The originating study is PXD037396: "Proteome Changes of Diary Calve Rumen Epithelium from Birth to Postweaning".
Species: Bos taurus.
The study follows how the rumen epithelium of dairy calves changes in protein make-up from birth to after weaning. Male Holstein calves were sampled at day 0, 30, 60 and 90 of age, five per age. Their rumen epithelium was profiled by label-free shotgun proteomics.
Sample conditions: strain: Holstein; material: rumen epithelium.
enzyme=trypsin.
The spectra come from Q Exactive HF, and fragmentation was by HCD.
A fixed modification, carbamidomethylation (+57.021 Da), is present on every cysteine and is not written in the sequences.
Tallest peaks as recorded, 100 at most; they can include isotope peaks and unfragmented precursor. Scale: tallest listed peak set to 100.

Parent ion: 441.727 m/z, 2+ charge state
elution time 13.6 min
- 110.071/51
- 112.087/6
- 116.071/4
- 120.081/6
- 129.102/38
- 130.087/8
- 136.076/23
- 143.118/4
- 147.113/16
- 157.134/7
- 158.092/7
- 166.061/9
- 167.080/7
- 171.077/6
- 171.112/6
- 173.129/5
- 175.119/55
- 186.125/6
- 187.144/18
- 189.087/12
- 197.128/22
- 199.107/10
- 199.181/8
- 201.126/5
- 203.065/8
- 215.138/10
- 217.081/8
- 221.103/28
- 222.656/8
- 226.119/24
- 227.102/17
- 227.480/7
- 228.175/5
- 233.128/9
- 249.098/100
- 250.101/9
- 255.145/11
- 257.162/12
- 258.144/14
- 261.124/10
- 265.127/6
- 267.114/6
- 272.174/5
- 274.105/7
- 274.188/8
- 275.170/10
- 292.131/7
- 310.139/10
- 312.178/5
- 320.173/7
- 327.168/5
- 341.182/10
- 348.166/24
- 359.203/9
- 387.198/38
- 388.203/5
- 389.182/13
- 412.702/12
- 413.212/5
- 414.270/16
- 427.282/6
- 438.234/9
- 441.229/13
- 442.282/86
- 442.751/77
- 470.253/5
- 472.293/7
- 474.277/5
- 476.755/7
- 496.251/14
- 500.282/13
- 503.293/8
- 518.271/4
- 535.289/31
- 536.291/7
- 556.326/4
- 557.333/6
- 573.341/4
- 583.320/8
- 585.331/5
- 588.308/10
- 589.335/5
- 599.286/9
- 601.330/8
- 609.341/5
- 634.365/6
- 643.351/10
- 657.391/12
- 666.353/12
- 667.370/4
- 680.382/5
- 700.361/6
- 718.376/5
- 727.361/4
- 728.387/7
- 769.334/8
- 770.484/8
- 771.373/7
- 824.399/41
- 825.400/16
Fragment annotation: H immonium (110.071), y1-H2O (129.102), y1-NH3 (130.087), Y immonium (136.076), y1 (147.113), a2 (221.103), b2 (249.098), b2 isotope (250.101), y2-H2O (257.162), y2-NH3 (258.144), y2 (275.170), a3 (320.173), b3 (348.166), PYQ internal (389.182), y3 (438.234), y4 (535.289), y4 isotope (536.291), y5 (634.365)
Call: (-17.03)-QHVPYQK (99%)
Bonds covered: 5 of 6; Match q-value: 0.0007; Protein: Cysteine-rich secretory protein 2 (CRISP3, Q3ZCL0); Location: 180-186; Precursor neutral mass: 881.439 Da; Order not shown by the fragments: Q1-H2
Further peaks fit a co-eluting peptide: RTEITIVKPQESAHR, charge 4, m/z 442.00; its peaks: y1 (175.119), y2 (312.178), b3 (387.198), b4 (500.282), y5 (599.286), b5 (601.330), y7 (824.399)